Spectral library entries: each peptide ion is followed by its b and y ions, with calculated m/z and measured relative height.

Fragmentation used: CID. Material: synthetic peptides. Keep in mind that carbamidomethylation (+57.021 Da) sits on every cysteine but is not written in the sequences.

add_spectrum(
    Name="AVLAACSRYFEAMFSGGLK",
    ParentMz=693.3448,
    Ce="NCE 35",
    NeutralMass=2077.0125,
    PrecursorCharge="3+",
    masses=np.array([231.140, 260.197, 284.197, 317.218, 355.234, 370.194, 374.240, 405.713, 415.221, 426.271, 461.272, 470.234, 496.753, 543.768, 570.287, 586.302, 608.340, 625.300, 634.808, 670.327, 673.334, 703.350, 735.847, 739.381, 746.866, 809.381, 810.418, 829.435, 852.897, 862.400, 881.408, 897.919, 939.460, 954.461, 992.498, 1003.995, 1086.529, 1139.567, 1249.592, 1268.609, 1339.646, 1470.687, 1617.755]),
    heights=np.array([1, 5, 8, 3, 7, 4, 22, 4, 11, 7, 21, 3, 10, 11, 22, 7, 60, 5, 47, 97, 5, 6, 31, 35, 10, 13, 58, 14, 11, 51, 5, 67, 30, 100, 16, 1, 11, 7, 3, 3, 2, 1, 1]),
    assignment=["y5++", "y2", "b3", "y3", "b4", "y7++", "y4", "y8++", "b8++", "b5", "y5", "y9++", "b9++", "y10++", "b10++", "b6", "y6", "y11++", "b11++", "b12++", "b7", "y12++", "b13++", "y7", "y13++", "b14++", "y8", "b8", "b15++", "y15++", "b16++", "y16++", "y9", "y17++", "b9", "y18++", "y10", "b10", "y11", "b11", "b12", "b13", "b14"]
)

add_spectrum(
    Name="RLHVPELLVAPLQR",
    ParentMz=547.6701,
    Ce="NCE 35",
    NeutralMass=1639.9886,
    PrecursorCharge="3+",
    masses=np.array([175.119, 204.129, 257.161, 270.192, 292.679, 302.190, 303.178, 342.214, 366.711, 398.756, 407.251, 416.262, 423.253, 455.298, 479.795, 506.320, 513.314, 519.819, 529.329, 564.848, 568.345, 584.352, 603.373, 613.374, 683.420, 686.409, 732.415, 733.946, 796.504, 845.499, 909.588, 958.583, 1038.631, 1057.652, 1128.689, 1135.683]),
    heights=np.array([1, 1, 9, 1, 4, 1, 2, 4, 7, 2, 2, 4, 30, 2, 48, 13, 60, 11, 100, 58, 8, 50, 1, 1, 37, 1, 3, 2, 7, 8, 1, 7, 1, 1, 1, 1]),
    assignment=["y1", "b3++", "y4++", "b2", "y5++", "b5++", "y2", "y6++", "b6++", "y7++", "b3", "y3", "b7++", "y8++", "b8++", "b4", "y4", "y9++", "b9++", "b10++", "y10++", "y5", "b5", "b11++", "y6", "y12++", "b6", "b13++", "y7", "b7", "y8", "b8", "y9", "b9", "b10", "y10"]
)

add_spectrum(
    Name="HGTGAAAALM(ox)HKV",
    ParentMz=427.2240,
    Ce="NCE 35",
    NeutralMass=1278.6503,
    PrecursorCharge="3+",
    masses=np.array([192.124, 195.088, 212.601, 246.181, 248.119, 283.638, 296.135, 319.156, 322.183, 353.157, 357.702, 375.698, 383.240, 393.221, 424.194, 449.216, 464.258, 492.768, 495.231, 517.745, 530.276, 543.292, 566.268, 571.803, 581.793, 637.305, 643.360, 714.397, 750.389, 785.434, 856.471, 897.425, 927.508, 1034.484]),
    heights=np.array([1, 11, 1, 23, 9, 37, 2, 35, 24, 4, 36, 17, 30, 45, 1, 6, 3, 10, 100, 30, 52, 24, 80, 97, 45, 63, 51, 39, 8, 11, 2, 9, 1, 1]),
    assignment=["y3++", "b2", "b5++", "y2", "b6++", "b7++", "b3", "b8++", "y5++", "b4", "y6++", "b9++", "y3", "y7++", "b5", "b10++", "y9++", "y10++", "b6", "b11++", "y4", "y11++", "b7", "y12++", "b12++", "b8", "y5", "y6", "b9", "y7", "y8", "b10", "y9", "b11"]
)

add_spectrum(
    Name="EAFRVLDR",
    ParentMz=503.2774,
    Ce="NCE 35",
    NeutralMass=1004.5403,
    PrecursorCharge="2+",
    masses=np.array([175.119, 201.087, 290.146, 302.166, 329.703, 348.155, 403.230, 403.238, 438.756, 504.257, 603.325, 658.399, 716.409, 805.468, 831.436, 876.505]),
    heights=np.array([49, 2, 6, 1, 2, 1, 18, 18, 59, 1, 2, 1, 6, 1, 100, 1]),
    assignment=["y1", "b2", "y2", "b5++", "y5++", "b3", "y3", "y6++", "y7++", "b4", "b5", "y5", "b6", "y6", "b7", "y7"]
)

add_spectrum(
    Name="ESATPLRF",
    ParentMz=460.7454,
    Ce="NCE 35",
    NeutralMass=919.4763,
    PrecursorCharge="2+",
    masses=np.array([166.086, 217.082, 266.666, 288.119, 317.190, 322.187, 378.206, 389.167, 396.224, 435.271, 486.219, 532.324, 599.304, 633.372, 704.409, 755.405, 791.441]),
    heights=np.array([4, 2, 5, 1, 2, 4, 3, 5, 1, 1, 1, 100, 1, 4, 3, 2, 1]),
    assignment=["y1", "b2", "y4++", "b3", "y5++", "y2", "b7++", "b4", "y7++", "y3", "b5", "y4", "b6", "y5", "y6", "b7", "y7"]
)

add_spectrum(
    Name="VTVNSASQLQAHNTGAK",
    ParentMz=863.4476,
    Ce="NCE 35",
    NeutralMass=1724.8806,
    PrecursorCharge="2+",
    masses=np.array([275.171, 300.192, 376.219, 414.235, 470.254, 490.262, 501.267, 534.283, 572.304, 577.799, 613.318, 627.321, 656.834, 659.336, 675.842, 698.358, 713.855, 726.365, 754.876, 763.390, 787.394, 790.395, 813.913, 826.417, 900.479, 939.501, 1028.537, 1067.559, 1099.574, 1154.591, 1225.628, 1236.633, 1312.660, 1350.676, 1426.703, 1451.724, 1508.745, 1525.772, 1579.782]),
    heights=np.array([5, 1, 10, 2, 2, 34, 4, 1, 4, 3, 3, 54, 11, 2, 3, 80, 49, 1, 22, 46, 6, 5, 12, 68, 12, 63, 10, 31, 15, 100, 43, 39, 30, 16, 13, 12, 5, 3, 11]),
    assignment=["y3", "b3", "y4", "b4", "y9++", "y5", "b5", "y10++", "b6", "y11++", "y12++", "y6", "y13++", "b7", "b13++", "y7", "y14++", "b14++", "b15++", "y15++", "b8", "b16++", "y16++", "y8", "b9", "y9", "b10", "y10", "b11", "y11", "y12", "b12", "y13", "b13", "y14", "b14", "b15", "y15", "b16"]
)

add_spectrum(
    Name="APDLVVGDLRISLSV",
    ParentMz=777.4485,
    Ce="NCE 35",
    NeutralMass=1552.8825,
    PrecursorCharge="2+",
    masses=np.array([284.124, 318.202, 394.255, 397.208, 405.234, 480.280, 496.277, 518.318, 575.335, 579.348, 595.345, 618.851, 635.890, 652.366, 674.420, 675.393, 693.404, 718.909, 767.393, 787.504, 880.477, 902.531, 959.552, 1036.579, 1058.620, 1149.663, 1157.689, 1236.695, 1270.773, 1349.779, 1385.800, 1436.811]),
    heights=np.array([6, 3, 1, 18, 5, 1, 34, 9, 11, 1, 35, 24, 2, 13, 39, 45, 2, 92, 23, 35, 11, 22, 95, 24, 100, 21, 25, 17, 4, 14, 4, 1]),
    assignment=["b3", "y3", "y7++", "b4", "y4", "y9++", "b5", "y5", "b11++", "y11++", "b6", "b12++", "y12++", "b7", "y6", "b13++", "y13++", "b14++", "b8", "y7", "b9", "y8", "y9", "b10", "y10", "b11", "y11", "b12", "y12", "b13", "y13", "b14"]
)

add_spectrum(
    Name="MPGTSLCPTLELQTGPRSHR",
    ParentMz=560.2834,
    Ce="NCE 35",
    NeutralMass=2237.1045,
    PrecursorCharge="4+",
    masses=np.array([175.119, 185.775, 200.109, 218.126, 229.101, 237.133, 270.816, 278.159, 286.122, 312.178, 313.502, 326.686, 351.197, 355.196, 387.170, 394.211, 399.210, 405.720, 431.906, 465.588, 469.749, 474.202, 497.939, 526.291, 555.311, 587.286, 588.977, 590.813, 617.988, 647.355, 651.671, 652.364, 670.678, 697.879, 703.029, 709.385, 746.405, 747.316, 810.433, 826.420, 844.369, 882.962, 920.458, 926.478, 945.417, 963.974, 977.002, 1005.513, 1032.504, 1051.576, 1058.501, 1187.543, 1300.628]),
    heights=np.array([1, 1, 1, 1, 2, 1, 1, 1, 2, 1, 1, 2, 3, 8, 3, 2, 1, 8, 13, 3, 18, 10, 95, 54, 1, 17, 3, 100, 3, 17, 8, 2, 35, 71, 13, 2, 69, 46, 1, 1, 1, 1, 1, 1, 5, 1, 1, 1, 1, 1, 2, 1, 1]),
    assignment=["y1", "y4+++", "y3++", "y5+++", "b2", "y6+++", "y7+++", "y4++", "b3", "y2", "y8+++", "y5++", "y9+++", "y6++", "b4", "y10+++", "y3", "y7++", "y11+++", "y12+++", "y8++", "b5", "y13+++", "y9++", "y4", "b6", "y15+++", "y10++", "y16+++", "y11++", "y17+++", "y5", "y18+++", "y12++", "y19+++", "y6", "y13++", "b7", "y7", "y14++", "b8", "y15++", "b17++", "y16++", "b9", "b18++", "y17++", "y18++", "b19++", "y9", "b10", "b11", "b12"]
)